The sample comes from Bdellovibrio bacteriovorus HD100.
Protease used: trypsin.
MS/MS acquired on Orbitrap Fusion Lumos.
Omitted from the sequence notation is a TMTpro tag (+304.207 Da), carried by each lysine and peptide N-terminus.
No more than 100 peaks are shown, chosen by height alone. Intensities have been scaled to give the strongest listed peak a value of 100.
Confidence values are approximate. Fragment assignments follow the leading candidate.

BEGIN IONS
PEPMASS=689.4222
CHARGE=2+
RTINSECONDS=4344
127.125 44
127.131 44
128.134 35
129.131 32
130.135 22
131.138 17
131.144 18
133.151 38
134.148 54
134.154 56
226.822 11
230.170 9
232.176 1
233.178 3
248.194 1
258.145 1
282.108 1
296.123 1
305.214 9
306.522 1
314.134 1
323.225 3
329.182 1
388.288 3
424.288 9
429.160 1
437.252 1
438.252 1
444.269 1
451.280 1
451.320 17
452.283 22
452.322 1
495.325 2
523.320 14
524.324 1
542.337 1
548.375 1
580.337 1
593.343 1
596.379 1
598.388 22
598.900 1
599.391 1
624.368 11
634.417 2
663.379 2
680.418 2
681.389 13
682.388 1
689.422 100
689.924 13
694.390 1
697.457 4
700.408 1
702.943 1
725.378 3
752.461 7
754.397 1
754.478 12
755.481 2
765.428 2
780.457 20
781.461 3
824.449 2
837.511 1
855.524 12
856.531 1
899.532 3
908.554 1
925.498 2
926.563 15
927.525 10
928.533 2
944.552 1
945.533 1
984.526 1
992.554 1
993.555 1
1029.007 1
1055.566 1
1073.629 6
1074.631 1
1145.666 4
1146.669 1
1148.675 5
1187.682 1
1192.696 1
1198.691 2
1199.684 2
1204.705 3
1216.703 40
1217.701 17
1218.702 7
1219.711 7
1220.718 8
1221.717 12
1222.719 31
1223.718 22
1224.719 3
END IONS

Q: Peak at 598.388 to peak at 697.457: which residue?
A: Between the peaks lies a gap of 99.069, matching valine (V), for which the residue mass is 99.068.

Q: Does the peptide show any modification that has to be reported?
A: No modification to report.

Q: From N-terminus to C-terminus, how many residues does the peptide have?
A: 7 residues long.

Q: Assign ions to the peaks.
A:
mz,ion
451.320,y1
598.388,y2
697.457,y3
754.478,y4
855.524,y5
926.563,y6
452.283,b1
523.320,b2
624.368,b3
681.389,b4
780.457,b5
927.525,b6
837.511,y5-H2O
908.554,y6-H2O
663.379,b4-H2O
424.288,a1
495.325,a2
596.379,a3
752.461,a5
899.532,a6
680.418,precursor-H2O²⁺
689.422,precursor²⁺
258.145,internal-TGV
329.182,internal-ATGV
305.214,cleaved tag
127.125,reporter
127.131,reporter
128.134,reporter
129.131,reporter
130.135,reporter
131.138,reporter
131.144,reporter
133.151,reporter
134.148,reporter
134.154,reporter
452.322,y1 isotope
524.324,b2 isotope
599.391,y2 isotope
682.388,b4 isotope
689.924,precursor²⁺ isotope
755.481,y4 isotope
781.461,b5 isotope
856.531,y5 isotope
928.533,b6 isotope

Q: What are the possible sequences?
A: FATGVFK
P(correct): 99%